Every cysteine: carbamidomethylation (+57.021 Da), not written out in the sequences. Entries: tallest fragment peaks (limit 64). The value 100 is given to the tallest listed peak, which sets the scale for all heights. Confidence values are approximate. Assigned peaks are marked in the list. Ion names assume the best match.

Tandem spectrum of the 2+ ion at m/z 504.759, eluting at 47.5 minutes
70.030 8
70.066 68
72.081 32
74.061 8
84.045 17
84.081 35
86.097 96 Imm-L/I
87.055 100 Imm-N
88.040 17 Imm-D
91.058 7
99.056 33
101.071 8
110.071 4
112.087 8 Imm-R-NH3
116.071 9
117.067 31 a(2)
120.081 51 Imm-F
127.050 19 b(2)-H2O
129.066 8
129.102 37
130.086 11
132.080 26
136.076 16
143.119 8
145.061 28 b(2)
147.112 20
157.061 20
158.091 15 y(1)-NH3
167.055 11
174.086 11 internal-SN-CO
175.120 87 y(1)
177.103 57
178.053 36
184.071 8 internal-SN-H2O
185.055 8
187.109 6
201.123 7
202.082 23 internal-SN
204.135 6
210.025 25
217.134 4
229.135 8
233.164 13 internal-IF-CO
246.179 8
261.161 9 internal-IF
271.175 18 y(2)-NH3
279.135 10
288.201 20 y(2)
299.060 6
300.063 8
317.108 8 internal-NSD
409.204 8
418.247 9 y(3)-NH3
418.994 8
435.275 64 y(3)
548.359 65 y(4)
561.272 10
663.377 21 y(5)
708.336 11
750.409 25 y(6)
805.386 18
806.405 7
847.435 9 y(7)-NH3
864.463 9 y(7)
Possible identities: {"GSNSDIFIR": "99%"}
Modifications: none; Chemical formula: C43H69N13O15; Calculated monoisotopic mass: 1007.5036 Da; Matched intensity: 55%; Cleavages seen: 7 of 8

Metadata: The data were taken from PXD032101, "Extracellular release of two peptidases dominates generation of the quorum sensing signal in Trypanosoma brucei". The sample was prepared from Trypanosoma brucei. The study asks which peptidases bloodstream Trypanosoma brucei release, since these generate the oligopeptide quorum-sensing signal that drives stumpy-form differentiation. Proteins released into serum-free medium by slender forms, stumpy forms and stumpy forms 3 h or 6 h into differentiation were analysed in biological triplicate. Candidate peptidases were then tested by inducible overexpression and knockout in mouse infections. Sample details: material: culture supernatant (released proteins); medium: Creek's Minimal Medium without serum; time: stumpy form; extract: acetone-precipitated protein, in-gel trypsin digest. Digestion enzyme: trypsin. Tandem mass spectra were obtained on Q Exactive.